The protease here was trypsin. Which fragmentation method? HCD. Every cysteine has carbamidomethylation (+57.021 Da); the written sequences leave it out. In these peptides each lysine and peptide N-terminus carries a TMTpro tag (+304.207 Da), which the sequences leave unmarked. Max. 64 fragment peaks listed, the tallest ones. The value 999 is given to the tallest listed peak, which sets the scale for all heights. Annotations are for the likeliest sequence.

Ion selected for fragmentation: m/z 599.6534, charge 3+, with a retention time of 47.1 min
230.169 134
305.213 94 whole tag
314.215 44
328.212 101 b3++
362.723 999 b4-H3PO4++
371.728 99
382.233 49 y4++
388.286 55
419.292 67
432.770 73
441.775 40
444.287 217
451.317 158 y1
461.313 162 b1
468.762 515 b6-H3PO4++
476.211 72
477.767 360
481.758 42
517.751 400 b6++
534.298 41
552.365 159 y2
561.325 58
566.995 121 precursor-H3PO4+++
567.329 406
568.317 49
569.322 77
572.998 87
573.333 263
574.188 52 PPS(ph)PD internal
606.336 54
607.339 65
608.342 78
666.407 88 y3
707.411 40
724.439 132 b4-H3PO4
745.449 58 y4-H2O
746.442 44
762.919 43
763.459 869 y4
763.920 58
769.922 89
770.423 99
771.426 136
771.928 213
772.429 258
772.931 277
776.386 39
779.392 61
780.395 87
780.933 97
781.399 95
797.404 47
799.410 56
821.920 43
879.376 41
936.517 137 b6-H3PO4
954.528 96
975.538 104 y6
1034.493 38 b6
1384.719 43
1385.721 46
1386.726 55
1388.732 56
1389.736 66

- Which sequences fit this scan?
  RPPS(ph)PDPNTK
Estimated confidence: almost certain, 99%